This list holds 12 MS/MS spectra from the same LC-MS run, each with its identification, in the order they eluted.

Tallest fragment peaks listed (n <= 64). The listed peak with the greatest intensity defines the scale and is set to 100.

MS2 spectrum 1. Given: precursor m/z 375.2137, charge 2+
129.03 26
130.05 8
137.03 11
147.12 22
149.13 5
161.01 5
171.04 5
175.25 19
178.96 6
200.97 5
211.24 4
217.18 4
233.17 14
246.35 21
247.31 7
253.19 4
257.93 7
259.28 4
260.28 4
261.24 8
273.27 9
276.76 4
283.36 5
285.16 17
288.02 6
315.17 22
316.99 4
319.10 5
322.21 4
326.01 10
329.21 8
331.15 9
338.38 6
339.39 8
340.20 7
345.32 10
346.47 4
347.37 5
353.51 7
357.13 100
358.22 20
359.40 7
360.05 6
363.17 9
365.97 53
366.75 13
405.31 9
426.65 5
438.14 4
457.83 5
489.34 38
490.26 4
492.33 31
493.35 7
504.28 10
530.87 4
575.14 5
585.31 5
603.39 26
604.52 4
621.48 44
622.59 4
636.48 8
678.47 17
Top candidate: AGEFVVK
How sure: 0.98
Alternatives: none in contention
PTMs: none | Precursor mass error: +1.2 ppm | Share of listed intensity explained: 37% | Order not shown by the fragments: none
Ion assignments:
y1 +K: 147.12
y2 +V: 246.35
y3 +V: 345.32
y4 +F: 492.33
y5 +E: 621.48
y6 +G: 678.47
b2 +AG: 129.03
b4 +EF: 405.31
b5 +V: 504.28
b6 +V: 603.39
b6-H2O: 585.31
prec-H2O^2+: 365.97
y4 isotope: 493.35
y5 isotope: 622.59

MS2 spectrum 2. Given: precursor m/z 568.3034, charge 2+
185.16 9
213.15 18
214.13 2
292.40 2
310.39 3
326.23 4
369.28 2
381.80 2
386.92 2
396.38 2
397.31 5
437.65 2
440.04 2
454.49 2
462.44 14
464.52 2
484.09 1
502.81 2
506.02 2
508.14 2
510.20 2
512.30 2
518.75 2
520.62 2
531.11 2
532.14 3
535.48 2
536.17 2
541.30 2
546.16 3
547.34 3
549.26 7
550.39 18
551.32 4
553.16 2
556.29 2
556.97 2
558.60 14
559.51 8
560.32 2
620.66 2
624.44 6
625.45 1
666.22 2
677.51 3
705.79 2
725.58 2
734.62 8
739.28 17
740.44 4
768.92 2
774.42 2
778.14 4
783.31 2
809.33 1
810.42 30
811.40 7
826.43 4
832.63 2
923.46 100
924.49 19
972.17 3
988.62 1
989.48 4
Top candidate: VILADNEAYK
How sure: 0.99
Alternatives: none in contention
PTMs: none | Precursor mass error: +0.1 ppm | Share of listed intensity explained: 63% | Taxon: Magallana gigas | Order not shown by the fragments: V1-I2, N6-A8
Ion assignments:
y5: 624.44
y6 +D: 739.28
y7 +A: 810.42
y8 +L: 923.46
y8^2+: 462.44
b2 +VI: 213.15
b3 +L: 326.23
b4 +A: 397.31
b5 +D: 512.30
b8 +NEA: 826.43
b9 +Y: 989.48
a2: 185.16
y5 isotope: 625.45
y6 isotope: 740.44
y7 isotope: 811.40
y8 isotope: 924.49

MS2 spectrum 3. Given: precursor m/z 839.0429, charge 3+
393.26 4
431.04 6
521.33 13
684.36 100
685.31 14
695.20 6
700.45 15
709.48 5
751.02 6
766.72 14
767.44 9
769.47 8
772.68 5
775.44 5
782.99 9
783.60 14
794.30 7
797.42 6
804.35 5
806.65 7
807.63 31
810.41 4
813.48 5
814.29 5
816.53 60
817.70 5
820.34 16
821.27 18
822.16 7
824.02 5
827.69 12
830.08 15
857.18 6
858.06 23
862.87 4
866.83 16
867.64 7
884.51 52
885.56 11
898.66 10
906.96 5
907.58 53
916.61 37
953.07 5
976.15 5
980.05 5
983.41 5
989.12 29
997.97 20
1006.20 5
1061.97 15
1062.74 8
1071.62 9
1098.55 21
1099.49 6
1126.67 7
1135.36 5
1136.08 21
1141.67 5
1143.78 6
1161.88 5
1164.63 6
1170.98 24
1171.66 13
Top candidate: AVSDTHM(+15.99)GTADDSLDVTVYQM(+15.99)AR
How sure: 0.99
Alternatives: none in contention
PTMs: oxidation on M7 and oxidation on M21 | Precursor mass error: +2.6 ppm | Share of listed intensity explained: 65% | Order not shown by the fragments: A1-H6, M7-L14, M21-A22
Ion assignments:
y3 +M(+15.99)AR: 393.26
y4 +Q: 521.33
y5 +Y: 684.36
y6 +V: 783.60
y7 +T: 884.51
y9 +DV: 1098.55
y17^2+: 953.07
b15^2+: 766.72
b16^2+ +V: 816.53
b17^2+ +T: 866.83
b18^2+ +V: 916.61
b19^2+ +Y: 997.97
b20^2+ +Q: 1061.97
b22^2+ +M(+15.99)A: 1170.98
b8-H2O: 797.42
b14-H2O^2+: 700.45
b16-H2O^2+: 807.63
b17-H2O^2+: 858.06
b18-H2O^2+: 907.58
b19-H2O^2+: 989.12
y5 isotope: 685.31
y7 isotope: 885.56
y9 isotope: 1099.49

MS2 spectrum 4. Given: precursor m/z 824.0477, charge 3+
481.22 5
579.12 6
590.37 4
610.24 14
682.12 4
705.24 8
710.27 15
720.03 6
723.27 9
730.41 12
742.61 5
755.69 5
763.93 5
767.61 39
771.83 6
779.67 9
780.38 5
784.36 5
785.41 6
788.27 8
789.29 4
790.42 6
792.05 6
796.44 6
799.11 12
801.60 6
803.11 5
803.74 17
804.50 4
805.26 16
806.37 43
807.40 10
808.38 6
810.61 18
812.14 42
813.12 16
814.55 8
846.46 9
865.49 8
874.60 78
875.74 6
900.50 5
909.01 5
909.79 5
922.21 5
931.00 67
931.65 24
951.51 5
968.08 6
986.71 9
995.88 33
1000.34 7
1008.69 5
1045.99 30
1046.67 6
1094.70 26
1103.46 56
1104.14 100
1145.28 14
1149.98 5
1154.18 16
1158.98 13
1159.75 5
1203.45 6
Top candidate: YTDTEITLDSQGTDYEEFKSK
How sure: 0.90
Alternatives: none in contention
PTMs: none | Precursor mass error: +5.7 ppm | Share of listed intensity explained: 49% | Order not shown by the fragments: T7-D9, S10-Q11, G12-K21
Ion assignments:
y10: 1203.45
y12^2+ +SQ: 710.27
y15^2+ +TLD: 874.60
y16^2+ +I: 931.00
y17^2+ +E: 995.88
y18^2+ +T: 1045.99
y19^2+ +D: 1103.46
y20^2+ +T: 1154.18
b4: 481.22
b5 +E: 610.24
b6 +I: 723.27
y17-H2O^2+: 986.71
y19-H2O^2+: 1094.70
b6-H2O: 705.24
b7-H2O: 806.37
y13^2+ or y6: 767.61
b7-H2O isotope: 807.40

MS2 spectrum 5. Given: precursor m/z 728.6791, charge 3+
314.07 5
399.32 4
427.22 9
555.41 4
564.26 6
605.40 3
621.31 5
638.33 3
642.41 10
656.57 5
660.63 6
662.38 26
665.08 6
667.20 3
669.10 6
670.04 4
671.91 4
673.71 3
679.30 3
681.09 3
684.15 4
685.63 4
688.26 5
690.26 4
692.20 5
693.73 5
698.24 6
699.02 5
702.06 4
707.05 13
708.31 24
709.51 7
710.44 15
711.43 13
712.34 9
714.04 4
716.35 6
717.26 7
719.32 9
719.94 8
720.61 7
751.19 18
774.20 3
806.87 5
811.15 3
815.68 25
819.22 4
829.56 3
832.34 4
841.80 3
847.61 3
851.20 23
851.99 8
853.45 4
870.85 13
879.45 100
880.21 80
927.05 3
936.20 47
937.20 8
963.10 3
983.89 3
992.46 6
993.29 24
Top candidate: AELLGAEYQM(+15.99)HTVSNYWR
How sure: 0.99
Alternatives: none in contention
PTMs: oxidation on M10 | Precursor mass error: +2.2 ppm | Share of listed intensity explained: 45% | Order not shown by the fragments: A1-E2, Y8-Q9, M10-S14, N15-R18
Ion assignments:
y4: 638.33
y9^2+: 605.40
y11^2+ +YQ: 751.19
y12^2+ +E: 815.68
y13^2+ +A: 851.20
y14^2+ +G: 879.45
y15^2+ +L: 936.20
y16^2+ +L: 992.46
y16^3+: 662.38
b3 +AEL: 314.07
b4 +L: 427.22
b6 +GA: 555.41
y5-NH3: 708.31
y14-NH3^2+ or y14-H2O^2+: 870.85

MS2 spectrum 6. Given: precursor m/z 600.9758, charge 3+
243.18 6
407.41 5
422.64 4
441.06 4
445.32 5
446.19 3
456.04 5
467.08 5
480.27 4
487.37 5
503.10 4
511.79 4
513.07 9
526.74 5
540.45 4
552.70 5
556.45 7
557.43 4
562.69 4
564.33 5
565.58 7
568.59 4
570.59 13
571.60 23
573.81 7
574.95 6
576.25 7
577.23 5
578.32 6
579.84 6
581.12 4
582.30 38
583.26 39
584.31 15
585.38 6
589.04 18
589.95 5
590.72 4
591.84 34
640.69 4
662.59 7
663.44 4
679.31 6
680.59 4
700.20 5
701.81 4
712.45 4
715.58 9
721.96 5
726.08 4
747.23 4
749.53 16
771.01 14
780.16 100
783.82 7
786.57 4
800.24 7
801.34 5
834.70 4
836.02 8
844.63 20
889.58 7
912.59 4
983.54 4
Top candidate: IEEMEKEYSGVVFIK
How sure: 0.99
Alternatives: none in contention
PTMs: none | Precursor mass error: +2.2 ppm | Share of listed intensity explained: 33% | Order not shown by the fragments: M4-E7, G10-V12, F13-K15
Ion assignments:
y3 +FIK: 407.41
y6 +GVV: 662.59
y7 +S: 749.53
y8 +Y: 912.59
y12^2+: 715.58
y13^2+ +E: 780.16
y14^2+ +E: 844.63
b7: 889.58
b9^2+ +YS: 570.59
y13-H2O^2+: 771.01
y6 isotope: 663.44

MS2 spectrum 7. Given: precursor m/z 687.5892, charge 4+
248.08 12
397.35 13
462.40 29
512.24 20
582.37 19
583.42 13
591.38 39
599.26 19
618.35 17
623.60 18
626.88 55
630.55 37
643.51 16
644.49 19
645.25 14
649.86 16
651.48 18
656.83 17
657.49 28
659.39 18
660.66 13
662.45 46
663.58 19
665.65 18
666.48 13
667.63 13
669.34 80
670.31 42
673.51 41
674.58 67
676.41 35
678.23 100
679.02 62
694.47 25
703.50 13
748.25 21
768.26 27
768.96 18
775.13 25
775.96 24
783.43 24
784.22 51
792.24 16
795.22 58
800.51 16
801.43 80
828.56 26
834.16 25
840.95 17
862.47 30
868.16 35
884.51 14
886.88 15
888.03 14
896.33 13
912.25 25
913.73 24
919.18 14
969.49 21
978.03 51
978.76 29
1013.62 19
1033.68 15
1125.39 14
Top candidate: YELGQESSSSLSNLSKDEVM(+15.99)TVVTK
How sure: 0.90
Alternatives: none in contention
PTMs: oxidation on M20 | Precursor mass error: +2.1 ppm | Share of listed intensity explained: 17% | Order not shown by the fragments: Y1-Q5, E6-L11, S12-L14, K16-D17, M20-V23, T24-K25
Ion assignments:
y2 +TK: 248.08
y6: 694.47
y7^2+ +V: 397.35
y11^2+: 626.88
y14^2+ +SNL: 784.22
b5: 591.38
b14^2+: 748.25
b15^2+ +S: 792.24
b17^2+ +KD: 913.73
b18^2+ +E: 978.03

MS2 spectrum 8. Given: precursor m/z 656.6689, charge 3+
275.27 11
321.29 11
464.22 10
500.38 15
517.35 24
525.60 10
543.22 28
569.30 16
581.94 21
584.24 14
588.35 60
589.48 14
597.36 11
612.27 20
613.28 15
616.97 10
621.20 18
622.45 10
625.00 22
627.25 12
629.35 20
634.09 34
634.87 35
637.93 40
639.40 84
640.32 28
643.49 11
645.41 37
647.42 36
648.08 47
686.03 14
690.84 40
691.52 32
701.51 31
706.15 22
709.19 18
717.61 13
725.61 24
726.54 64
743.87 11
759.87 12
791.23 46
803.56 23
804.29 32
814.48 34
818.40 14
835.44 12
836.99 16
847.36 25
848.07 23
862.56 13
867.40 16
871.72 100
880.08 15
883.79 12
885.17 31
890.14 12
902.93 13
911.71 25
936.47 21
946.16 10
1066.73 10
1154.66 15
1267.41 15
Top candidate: VTVTSSM(+15.99)TSDELLAELQK
How sure: 0.90
Alternatives: none in contention
PTMs: oxidation on M7 | Precursor mass error: +4.1 ppm | Share of listed intensity explained: 30% | Taxon: Magallana gigas | Order not shown by the fragments: V1-E11
Ion assignments:
y2 +QK: 275.27
y4 +EL: 517.35
y5 +A: 588.35
y6 +L: 701.51
y7 +L: 814.48
b11: 1154.66
b12 +L: 1267.41
b12^2+: 634.09
b13^2+ +L: 690.84
b14^2+ +A: 726.54
b15^2+ +E: 791.23
b16^2+ +L: 847.36
b17^2+ +Q: 911.71
y4-NH3: 500.38
b14-H2O^2+: 717.61
y5 isotope: 589.48

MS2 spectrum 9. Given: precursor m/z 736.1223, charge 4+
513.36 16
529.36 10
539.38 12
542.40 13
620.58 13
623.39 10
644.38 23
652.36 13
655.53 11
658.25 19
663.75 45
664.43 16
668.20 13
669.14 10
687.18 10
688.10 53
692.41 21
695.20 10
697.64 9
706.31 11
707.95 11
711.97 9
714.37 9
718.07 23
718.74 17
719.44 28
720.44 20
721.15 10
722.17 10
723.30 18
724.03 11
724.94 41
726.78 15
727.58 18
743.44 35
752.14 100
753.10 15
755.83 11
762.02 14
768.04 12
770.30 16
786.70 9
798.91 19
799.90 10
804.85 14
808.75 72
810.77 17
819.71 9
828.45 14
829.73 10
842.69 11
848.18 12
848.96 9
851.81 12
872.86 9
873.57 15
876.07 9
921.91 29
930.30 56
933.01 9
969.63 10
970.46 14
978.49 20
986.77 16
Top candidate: ASIQLQEAELNEIQSETGFSHNQIVR
How sure: 0.90
Alternatives: none in contention
PTMs: none | Precursor mass error: +0.8 ppm | Share of listed intensity explained: 32% | Taxon: Magallana gigas | Order not shown by the fragments: A1-L5, Q6-E7, A8-E9, N11-E12, S15-R26
Ion assignments:
y12^2+: 688.10
y13^2+ +Q: 752.14
y14^2+ +I: 808.75
y16^2+ +NE: 930.30
y17^2+ +L: 986.77
y19^3+ +AE: 724.94
b5: 513.36
b7 +QE: 770.30
b9 +AE: 970.46

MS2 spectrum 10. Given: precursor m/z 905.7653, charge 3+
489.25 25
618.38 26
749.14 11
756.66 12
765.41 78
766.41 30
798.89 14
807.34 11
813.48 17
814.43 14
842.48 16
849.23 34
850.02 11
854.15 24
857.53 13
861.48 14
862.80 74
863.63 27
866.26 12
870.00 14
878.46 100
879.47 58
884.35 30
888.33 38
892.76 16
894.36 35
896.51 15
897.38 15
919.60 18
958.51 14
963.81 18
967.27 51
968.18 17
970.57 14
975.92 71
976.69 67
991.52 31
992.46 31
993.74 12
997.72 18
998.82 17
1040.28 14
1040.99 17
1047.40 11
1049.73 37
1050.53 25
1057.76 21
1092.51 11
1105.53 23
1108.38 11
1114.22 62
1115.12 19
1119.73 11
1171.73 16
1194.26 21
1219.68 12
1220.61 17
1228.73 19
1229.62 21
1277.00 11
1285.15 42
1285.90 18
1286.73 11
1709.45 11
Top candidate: KISQSGEDM(+15.99)VEEM(+15.99)DLIIFENDLK
How sure: 0.99
Alternatives: none in contention
PTMs: oxidation on M9 and oxidation on M13 | Precursor mass error: +2.7 ppm | Share of listed intensity explained: 49% | Order not shown by the fragments: K1-S3, Q4-E7, D8-M9, V10-E11, E12-M13, D14-L15, N20-L22
Ion assignments:
y4: 489.25
y5 +E: 618.38
y6 +F: 765.41
y7 +I: 878.46
y8 +I: 991.52
y10 +DL: 1219.68
y16^2+: 993.74
y20^2+: 1194.26
b9: 992.46
b11 +VE: 1220.61
b13^2+ +EM(+15.99): 749.14
b16^2+ +DLI: 919.60
b17^2+ +I: 975.92
b18^2+ +F: 1049.73
b19^2+ +E: 1114.22
b22^2+ +NDL: 1285.15
y7-NH3: 861.48
b15^2+ or y14^2+: 862.80
b21^2+ or y21-H2O^2+: 1228.73
y6 isotope: 766.41
y7 isotope: 879.47

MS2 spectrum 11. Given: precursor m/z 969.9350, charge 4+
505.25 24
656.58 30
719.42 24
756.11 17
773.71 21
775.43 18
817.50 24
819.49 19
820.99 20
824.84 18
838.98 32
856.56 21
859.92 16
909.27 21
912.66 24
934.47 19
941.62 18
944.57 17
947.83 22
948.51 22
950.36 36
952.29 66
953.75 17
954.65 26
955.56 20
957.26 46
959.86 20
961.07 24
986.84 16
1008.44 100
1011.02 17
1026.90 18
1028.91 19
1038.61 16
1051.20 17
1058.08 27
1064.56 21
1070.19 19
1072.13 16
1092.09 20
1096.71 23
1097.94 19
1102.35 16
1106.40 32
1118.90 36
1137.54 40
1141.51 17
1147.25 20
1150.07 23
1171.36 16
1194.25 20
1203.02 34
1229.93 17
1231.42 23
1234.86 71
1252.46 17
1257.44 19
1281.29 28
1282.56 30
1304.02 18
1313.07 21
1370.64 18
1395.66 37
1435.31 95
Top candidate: AGTSVGVVDMDKDWSYNFTSMLGYDEPDFTELMR
How sure: 0.90
Alternatives: none in contention
PTMs: none | Precursor mass error: +2.7 ppm | Share of listed intensity explained: 26% | Order not shown by the fragments: A1-Y16, T19-L22, P27-R34
Ion assignments:
y8: 1008.44
y9 +E: 1137.54
y10 +D: 1252.46
y17^2+: 1026.90
b16^2+: 856.56
b18^2+ +NF: 986.84
b22^2+: 1203.02
b23^2+ +G: 1231.42
b24^2+ +Y: 1313.07
b25^2+ +D: 1370.64
b26^2+ +E: 1435.31
b20-H2O^2+: 1072.13
b22-H2O^2+: 1194.25

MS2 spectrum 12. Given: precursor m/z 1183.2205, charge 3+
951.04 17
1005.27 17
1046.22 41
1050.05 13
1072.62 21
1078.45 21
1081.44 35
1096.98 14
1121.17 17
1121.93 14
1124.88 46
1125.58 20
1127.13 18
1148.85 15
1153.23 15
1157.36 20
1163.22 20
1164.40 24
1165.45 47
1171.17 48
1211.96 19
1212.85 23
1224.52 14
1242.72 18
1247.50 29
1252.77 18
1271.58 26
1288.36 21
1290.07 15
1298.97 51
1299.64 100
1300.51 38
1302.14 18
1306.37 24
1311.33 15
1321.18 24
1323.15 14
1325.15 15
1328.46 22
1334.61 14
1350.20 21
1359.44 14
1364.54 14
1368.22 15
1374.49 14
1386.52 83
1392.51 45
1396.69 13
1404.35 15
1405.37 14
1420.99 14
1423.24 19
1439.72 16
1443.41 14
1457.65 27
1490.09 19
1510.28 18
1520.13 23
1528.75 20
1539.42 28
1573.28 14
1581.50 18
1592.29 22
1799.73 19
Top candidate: QSMPFGSLSSEAGLFFIGYAASPMNFEFMLDR
How sure: 0.90
Alternatives: none in contention
PTMs: none | Precursor mass error: +2.8 ppm | Share of listed intensity explained: 36% | Order not shown by the fragments: Q1-L14, F15-I17, G18-Y19, P23-M29, L30-R32
Ion assignments:
y10: 1299.64
y11 +S: 1386.52
y12 +A: 1457.65
y13 +A: 1528.75
y18^2+: 1078.45
b14: 1392.51
b17 +FFI: 1799.73
b20^2+ +GYA: 1046.22
b21^2+ +A: 1081.44
b22^2+ +S: 1124.88
b29^2+: 1573.28
b14-H2O: 1374.49
b21-H2O^2+: 1072.62
y17^2+ or b10-NH3: 1005.27
y10 isotope: 1300.51

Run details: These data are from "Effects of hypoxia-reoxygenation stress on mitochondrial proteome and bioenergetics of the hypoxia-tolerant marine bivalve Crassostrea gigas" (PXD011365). Taxon: Magallana gigas. Sample conditions: material: gill mitochondria. The digestion used trypsin. The method of fragmentation was CID. Expect fragment mass errors of up to 0.5 m/z.